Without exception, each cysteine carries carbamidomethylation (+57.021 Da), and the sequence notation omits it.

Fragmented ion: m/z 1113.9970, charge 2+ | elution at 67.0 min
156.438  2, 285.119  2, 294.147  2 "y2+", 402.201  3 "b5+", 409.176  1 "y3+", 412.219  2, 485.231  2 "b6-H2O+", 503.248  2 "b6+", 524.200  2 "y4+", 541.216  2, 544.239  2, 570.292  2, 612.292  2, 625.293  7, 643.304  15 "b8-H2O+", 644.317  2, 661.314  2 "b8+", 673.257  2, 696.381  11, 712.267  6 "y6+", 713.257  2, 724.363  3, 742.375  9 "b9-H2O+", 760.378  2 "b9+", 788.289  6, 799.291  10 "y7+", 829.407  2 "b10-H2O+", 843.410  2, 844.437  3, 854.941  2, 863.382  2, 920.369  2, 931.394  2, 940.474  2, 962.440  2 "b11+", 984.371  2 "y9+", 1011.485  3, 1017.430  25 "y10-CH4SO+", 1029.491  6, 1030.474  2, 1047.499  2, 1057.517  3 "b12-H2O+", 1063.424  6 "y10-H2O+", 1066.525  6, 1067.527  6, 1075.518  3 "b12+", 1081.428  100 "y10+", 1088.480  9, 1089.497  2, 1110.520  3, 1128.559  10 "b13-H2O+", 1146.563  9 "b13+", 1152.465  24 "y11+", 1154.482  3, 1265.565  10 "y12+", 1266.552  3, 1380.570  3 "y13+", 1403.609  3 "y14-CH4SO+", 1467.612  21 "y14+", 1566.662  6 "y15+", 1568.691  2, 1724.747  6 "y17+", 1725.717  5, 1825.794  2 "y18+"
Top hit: VSGSATGTVSDLAPGQSGMDDM(+15.99)K (confidence 99%)
Elemental formula: C88H147N25O38S2
Calculated monoisotopic mass: 2225.9780 Da
Mass error: +0.6 ppm
Source protein: Pre-mRNA-splicing factor SYF1 (XAB2, Q9HCS7)
Protein's organism: Homo sapiens
Observed mass: 2225.979 Da
Residues the ladder does not order: V1-A5, G7-T8, G15-Q16, G18-M19, M22-K23

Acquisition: Organism(s): Homo sapiens. Experimental condition: strain: HEK293T; material: cells. Peptides were generated by digestion with trypsin. Fragmentation was done with HCD.